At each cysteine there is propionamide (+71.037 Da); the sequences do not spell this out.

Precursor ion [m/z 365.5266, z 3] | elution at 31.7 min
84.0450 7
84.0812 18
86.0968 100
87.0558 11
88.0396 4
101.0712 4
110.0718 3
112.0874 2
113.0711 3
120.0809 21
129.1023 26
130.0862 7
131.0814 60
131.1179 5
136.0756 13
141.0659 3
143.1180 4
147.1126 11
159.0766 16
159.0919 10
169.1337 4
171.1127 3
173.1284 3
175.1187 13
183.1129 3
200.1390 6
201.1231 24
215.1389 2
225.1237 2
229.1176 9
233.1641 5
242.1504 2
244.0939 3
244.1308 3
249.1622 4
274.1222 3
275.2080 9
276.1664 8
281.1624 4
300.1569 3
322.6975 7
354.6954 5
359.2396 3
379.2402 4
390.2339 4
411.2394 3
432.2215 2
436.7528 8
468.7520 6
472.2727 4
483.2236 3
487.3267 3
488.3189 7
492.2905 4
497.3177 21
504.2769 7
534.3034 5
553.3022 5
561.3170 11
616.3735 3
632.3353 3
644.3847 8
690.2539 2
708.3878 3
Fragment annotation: y1 +R at 175.1187, y4 +PK[Methyl]M[Oxidation] at 561.3170, y4 2+ at 281.1624, y5 +F at 708.3878, y5 2+ at 354.6954, y6 2+ +I at 411.2394, y7 2+ +D at 468.7520, b2 +SA at 159.0766, y4-CH4SO at 497.3177, y4-CH4SO 2+ at 249.1622, y5-CH4SO at 644.3847, y5-CH4SO 2+ at 322.6975, y6-CH4SO 2+ at 379.2402, y7-CH4SO 2+ at 436.7528, b2-H2O at 141.0659, a2 at 131.0814, internal DI-CO at 201.1231, internal DI at 229.1176, internal ADI at 300.1569, imm L/I at 86.0968, imm D at 88.0396, imm R-NH3 at 112.0874, imm F at 120.0809
Top hit: SADIFPK[Methyl]M[Oxidation]R
Assignment confidence: 0.70

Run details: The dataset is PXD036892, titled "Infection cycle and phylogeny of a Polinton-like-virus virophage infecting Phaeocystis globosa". Experimental condition: method: Q Exactive HF. The sample was digested using trypsin. Fragmentation: HCD.